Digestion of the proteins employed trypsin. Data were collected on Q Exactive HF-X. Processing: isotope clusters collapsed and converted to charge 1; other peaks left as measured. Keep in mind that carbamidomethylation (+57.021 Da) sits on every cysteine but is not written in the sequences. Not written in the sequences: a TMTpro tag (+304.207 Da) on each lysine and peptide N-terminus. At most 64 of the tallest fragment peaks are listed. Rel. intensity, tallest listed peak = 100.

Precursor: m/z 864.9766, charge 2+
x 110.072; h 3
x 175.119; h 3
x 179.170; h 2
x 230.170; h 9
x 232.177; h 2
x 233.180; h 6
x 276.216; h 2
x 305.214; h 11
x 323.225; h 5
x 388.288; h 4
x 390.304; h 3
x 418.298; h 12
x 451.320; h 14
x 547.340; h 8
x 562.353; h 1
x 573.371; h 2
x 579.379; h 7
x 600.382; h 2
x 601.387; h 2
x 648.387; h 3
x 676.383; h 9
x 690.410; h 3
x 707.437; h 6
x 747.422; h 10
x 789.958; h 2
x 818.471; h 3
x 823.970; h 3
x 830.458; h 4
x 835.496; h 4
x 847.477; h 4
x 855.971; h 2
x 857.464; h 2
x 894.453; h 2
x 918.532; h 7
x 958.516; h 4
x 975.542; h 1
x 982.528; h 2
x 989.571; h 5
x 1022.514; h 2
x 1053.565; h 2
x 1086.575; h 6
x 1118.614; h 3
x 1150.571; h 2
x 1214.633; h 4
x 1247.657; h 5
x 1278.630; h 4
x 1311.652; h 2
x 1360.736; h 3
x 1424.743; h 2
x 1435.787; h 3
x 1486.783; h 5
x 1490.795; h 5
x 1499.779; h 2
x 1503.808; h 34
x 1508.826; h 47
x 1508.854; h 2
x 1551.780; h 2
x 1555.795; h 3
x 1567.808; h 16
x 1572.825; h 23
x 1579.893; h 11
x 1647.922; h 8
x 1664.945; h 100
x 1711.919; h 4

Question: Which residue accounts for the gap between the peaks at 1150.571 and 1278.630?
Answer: The gap comes to 128.059. The residue that fits is glutamine (Q), residue mass 128.059.

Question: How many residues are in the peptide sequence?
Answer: It has 9 residues.

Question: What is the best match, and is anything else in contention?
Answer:
1. LEEAM[Oxidation]QQQK [confident, 99%]

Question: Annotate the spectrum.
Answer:
305.214,cleaved tag
390.304,a1
418.298,b1
451.320,y1
547.340,b2
562.353,y2-NH3
579.379,y2
648.387,a3
676.383,b3
690.410,y3-NH3
707.437,y3
747.422,b4
818.471,y4-NH3
830.458,b5-CH4SO
835.496,y4
855.971,prec-H2O(2+)
894.453,b5
918.532,y5-CH4SO
958.516,b6-CH4SO
982.528,y5
989.571,y6-CH4SO
1022.514,b6
1053.565,y6
1086.575,b7-CH4SO
1118.614,y7-CH4SO
1150.571,b7
1214.633,b8-CH4SO
1247.657,y8-CH4SO
1278.630,b8
1311.652,y8

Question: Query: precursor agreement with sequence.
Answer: Theoretical m/z = 864.9759, thus error = +0.8 ppm.

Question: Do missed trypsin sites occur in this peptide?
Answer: The peptide contains none.